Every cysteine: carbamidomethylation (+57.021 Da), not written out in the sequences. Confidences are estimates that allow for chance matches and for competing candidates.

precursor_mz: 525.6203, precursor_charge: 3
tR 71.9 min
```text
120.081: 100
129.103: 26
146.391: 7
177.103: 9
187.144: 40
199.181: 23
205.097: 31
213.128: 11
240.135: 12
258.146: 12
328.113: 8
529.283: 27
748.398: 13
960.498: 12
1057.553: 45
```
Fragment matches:
120.081	imm(F)
129.103	y1-18
177.103	a2
205.097	b2
240.135	internal GVT-18
258.146	internal GVT
328.113	internal PDD
529.283	y9^2
960.498	y8
1057.553	y9
Putative IDs:
  FGVTIPDDEVKNLK, low, 60%
Measured neutral mass: 1573.839 Da

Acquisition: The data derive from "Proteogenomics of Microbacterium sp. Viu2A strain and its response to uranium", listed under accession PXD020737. This one is from Microbacterium sp. Proteins separated briefly by SDS-PAGE, excised as polyacrylamide bands, trypsin-digested; peptides analysed by nanoLC-MS/MS on a Q Exactive HF with a 180-min gradient. Experimental condition: strain: Viu2A. The proteins were cleaved with trypsin. Recorded on Q Exactive HF.